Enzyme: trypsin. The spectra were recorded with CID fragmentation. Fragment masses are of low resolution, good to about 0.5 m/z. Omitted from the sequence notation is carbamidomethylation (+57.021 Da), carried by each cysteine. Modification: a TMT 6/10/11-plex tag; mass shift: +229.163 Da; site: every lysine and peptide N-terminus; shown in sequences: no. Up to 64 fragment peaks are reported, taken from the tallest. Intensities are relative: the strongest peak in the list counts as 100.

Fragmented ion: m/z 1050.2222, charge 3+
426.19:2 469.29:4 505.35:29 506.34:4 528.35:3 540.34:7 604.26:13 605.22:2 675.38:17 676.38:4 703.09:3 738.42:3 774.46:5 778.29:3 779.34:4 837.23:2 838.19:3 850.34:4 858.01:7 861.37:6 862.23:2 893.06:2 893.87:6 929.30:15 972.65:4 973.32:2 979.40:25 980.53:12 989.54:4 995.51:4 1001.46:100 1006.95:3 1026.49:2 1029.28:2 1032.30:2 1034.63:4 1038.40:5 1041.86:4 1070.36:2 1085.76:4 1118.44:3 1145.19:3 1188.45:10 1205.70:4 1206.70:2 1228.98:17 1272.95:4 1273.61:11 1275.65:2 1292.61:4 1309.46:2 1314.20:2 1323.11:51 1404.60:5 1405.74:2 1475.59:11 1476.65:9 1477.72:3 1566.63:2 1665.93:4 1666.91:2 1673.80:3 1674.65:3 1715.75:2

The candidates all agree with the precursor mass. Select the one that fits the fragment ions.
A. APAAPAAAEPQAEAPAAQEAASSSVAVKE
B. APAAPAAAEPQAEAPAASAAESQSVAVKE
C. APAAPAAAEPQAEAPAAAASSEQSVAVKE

(C)

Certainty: 99%
Peak labels: 469.29 b3 | 505.35 y2 | 506.34 y2 isotope | 540.34 b4 | 604.26 y3 | 605.22 y3 isotope | 675.38 y4 | 676.38 y4 isotope | 738.42 b14 2+ | 774.46 y5 | 779.34 b7 | 850.34 b8 | 858.01 b17 2+ | 861.37 y6 | 862.23 y6 isotope | 929.30 b19 2+ | 979.40 b9 | 980.53 b9 isotope | 989.54 y7 | 1001.46 b28 3+ | 1006.95 b21-H2O 2+ | 1085.76 y20 2+ | 1118.44 y8 | 1188.45 b24 2+ or y9-NH3 | 1205.70 y9 | 1206.70 y9 isotope | 1228.98 b25-H2O 2+ or b25-NH3 2+ | 1273.61 b26 2+ | 1292.61 y10 | 1323.11 b27 2+ | 1404.60 b13 | 1405.74 b13 isotope | 1475.59 b14 | 1476.65 b14 isotope | 1673.80 y15 | 1674.65 y15 isotope